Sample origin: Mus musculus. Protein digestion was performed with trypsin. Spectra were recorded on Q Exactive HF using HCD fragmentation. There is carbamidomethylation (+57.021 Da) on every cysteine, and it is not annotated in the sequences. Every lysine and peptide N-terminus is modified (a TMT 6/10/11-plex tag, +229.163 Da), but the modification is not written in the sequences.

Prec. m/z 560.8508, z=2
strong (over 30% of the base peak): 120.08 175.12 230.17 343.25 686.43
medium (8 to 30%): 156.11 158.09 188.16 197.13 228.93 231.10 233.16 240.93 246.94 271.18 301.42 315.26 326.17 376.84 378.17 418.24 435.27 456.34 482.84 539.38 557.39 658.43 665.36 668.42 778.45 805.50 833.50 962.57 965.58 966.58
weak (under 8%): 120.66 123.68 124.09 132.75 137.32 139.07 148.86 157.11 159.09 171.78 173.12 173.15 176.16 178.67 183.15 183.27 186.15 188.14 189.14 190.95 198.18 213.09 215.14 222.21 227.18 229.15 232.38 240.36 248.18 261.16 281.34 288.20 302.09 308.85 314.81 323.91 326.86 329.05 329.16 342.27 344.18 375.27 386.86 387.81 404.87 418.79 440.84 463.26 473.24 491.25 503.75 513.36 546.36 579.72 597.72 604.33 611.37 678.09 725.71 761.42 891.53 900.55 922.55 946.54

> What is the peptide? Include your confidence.
ILTEFLR
Confidence: 95%

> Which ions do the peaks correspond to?
* 175.12 = y_1
* 288.20 = y_2
* 435.27 = y_3
* 665.36 = y_5
* 778.45 = y_6
* 343.25 = b_1
* 456.34 = b_2
* 557.39 = b_3
* 686.43 = b_4
* 833.50 = b_5
* 157.11 = y_1-H2O
* 158.09 = y_1-NH3
* 271.18 = y_2-NH3
* 418.24 = y_3-NH3
* 761.42 = y_6-NH3
* 539.38 = b_3-H2O
* 668.42 = b_4-H2O
* 315.26 = a_1
* 658.43 = a_4
* 805.50 = a_5
* 197.13 = int LT-H2O
* 213.09 = int TE-H2O
* 215.14 = int LT
* 231.10 = int TE
* 233.16 = int FL-CO
* 261.16 = int FL
* 326.17 = int LTE-H2O
* 344.18 = int LTE
* 378.17 = int TEF
* 491.25 = int LTEF
* 120.08 = imm. F
* 230.17 = intact tag

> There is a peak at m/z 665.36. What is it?
m/z 665.36 = y_5; the last 5 residues (TEFLR), charge 1+.

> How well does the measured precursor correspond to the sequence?
The expected m/z is 560.8500, making the error +1.4 ppm.

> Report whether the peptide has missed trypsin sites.
Zero.